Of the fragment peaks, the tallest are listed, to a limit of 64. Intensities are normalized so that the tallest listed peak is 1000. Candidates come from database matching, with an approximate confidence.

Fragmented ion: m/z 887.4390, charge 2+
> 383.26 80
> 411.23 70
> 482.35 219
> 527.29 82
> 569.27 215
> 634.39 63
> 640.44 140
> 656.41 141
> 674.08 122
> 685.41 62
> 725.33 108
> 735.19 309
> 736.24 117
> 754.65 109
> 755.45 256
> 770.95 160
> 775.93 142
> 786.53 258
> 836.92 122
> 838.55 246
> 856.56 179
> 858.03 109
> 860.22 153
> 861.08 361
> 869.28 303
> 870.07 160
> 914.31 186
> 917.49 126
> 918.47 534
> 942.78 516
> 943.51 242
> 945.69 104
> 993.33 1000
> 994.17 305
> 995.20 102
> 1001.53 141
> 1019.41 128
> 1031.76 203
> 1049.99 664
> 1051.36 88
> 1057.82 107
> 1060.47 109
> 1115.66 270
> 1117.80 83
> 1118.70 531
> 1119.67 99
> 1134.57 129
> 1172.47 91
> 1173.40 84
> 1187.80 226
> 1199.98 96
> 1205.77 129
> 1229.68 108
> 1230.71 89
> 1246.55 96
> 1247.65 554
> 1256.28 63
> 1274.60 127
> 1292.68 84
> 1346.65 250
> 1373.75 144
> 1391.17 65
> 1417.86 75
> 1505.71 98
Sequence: ALGDAVESIYDASVNK(+8.01)N
How sure: 0.99
Molecular formula: C69[13C]6H120N18[15N]2O29 | Monoisotopic mass: 1772.8672 Da | Precursor error: -2.1 ppm | Intensity explained: 43% | Cleavages seen: 12 of 16 | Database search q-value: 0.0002 | Observed mass: 1772.863 Da
Ions assigned:
1247.65: y11
918.47: y8
1118.70: y10
755.45: y7
1346.65: y12
838.55: b9-H2O
482.35: y4
569.27: y5
1031.76: y9
856.56: b9
1373.75: b14-H2O
1001.53: b10-H2O
656.41: b7
640.44: y6
1134.57: b11
1205.77: b12
1019.41: b10
1274.60: b13-H2O
674.08: y12^2+
725.33: b8-H2O
1229.68: y11-H2O
1119.67: y10 M+1
1505.71: b15
1230.71: y11-H2O M+1
1292.68: b13
527.29: b6
383.26: y3
1417.86: y13
411.23: b5-NH3

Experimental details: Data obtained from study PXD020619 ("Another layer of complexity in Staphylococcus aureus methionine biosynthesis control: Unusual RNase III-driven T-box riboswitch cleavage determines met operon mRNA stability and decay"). Organism of origin: Staphylococcus aureus subsp. aureus str. Newman. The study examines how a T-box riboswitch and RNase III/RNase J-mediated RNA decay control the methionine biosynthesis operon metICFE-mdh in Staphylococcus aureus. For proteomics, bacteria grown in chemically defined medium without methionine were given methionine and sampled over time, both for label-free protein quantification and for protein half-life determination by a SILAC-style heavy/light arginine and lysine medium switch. Sample details: strain: Newman; material: cells; medium: chemically defined medium without methionine; treatment: methionine addition after methionine deprivation; dose: 10 mM methionine. Enzymatic digestion was performed using trypsin. Fragment masses are of low resolution, good to about 0.5 m/z.